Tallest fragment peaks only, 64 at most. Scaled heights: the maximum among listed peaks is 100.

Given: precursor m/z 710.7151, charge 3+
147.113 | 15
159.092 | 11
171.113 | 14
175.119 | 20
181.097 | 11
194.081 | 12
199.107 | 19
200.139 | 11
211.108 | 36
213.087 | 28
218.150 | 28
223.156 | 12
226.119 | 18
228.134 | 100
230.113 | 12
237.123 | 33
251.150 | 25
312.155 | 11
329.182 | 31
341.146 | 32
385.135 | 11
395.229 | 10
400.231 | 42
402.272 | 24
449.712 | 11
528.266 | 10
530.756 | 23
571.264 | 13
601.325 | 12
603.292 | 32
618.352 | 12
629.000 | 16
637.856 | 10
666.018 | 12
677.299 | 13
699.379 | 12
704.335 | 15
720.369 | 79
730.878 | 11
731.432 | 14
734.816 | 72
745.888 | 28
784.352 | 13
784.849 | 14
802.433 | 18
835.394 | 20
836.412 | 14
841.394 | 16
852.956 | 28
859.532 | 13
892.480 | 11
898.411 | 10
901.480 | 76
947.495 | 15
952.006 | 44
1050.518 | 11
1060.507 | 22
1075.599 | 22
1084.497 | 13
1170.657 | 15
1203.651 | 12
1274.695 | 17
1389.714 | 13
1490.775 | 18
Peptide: VQTPTLTDAQTDKLTDALAK
Posterior probability: 0.99
Modified residues: none
Elemental formula: C91H156N24O34
Calculated monoisotopic mass: 2129.1216 Da
Intensity explained: 48%
Protein match: Protein-export membrane protein SecF (secF, Q0RNU2)
Protein's organism: Frankia alni
Precursor neutral mass: 2129.123 Da
Residues the ladder does not order: V1-Q2, T11-D12, T15-D16, A17-L18
Peak identities:
mz,ion
147.113,y1
171.113,int. TP-CO
181.097,int. TP-H2O
199.107,int. TP
200.139,a2
211.108,b2-NH3
218.150,y2
228.134,b2
230.113,int. QT
312.155,b3-NH3
329.182,b3
402.272,y4
528.266,int. PTLTD
601.325,y6-NH3
618.352,y6
637.856,y12(2+)
731.432,y7
745.888,y14(2+)
802.433,y15(2+)
852.956,y16(2+)
859.532,y8
892.480,y17-H2O(2+)
901.480,y17(2+)
952.006,y18(2+)
1075.599,y10
1203.651,y11
1274.695,y12
1389.714,y13
1490.775,y14

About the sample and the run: This sample is of Frankia alni ACN14a origin. Recorded for this sample: strain: ACN14a. Enzymatic digestion was performed using trypsin. Acquisition instrument: Q Exactive.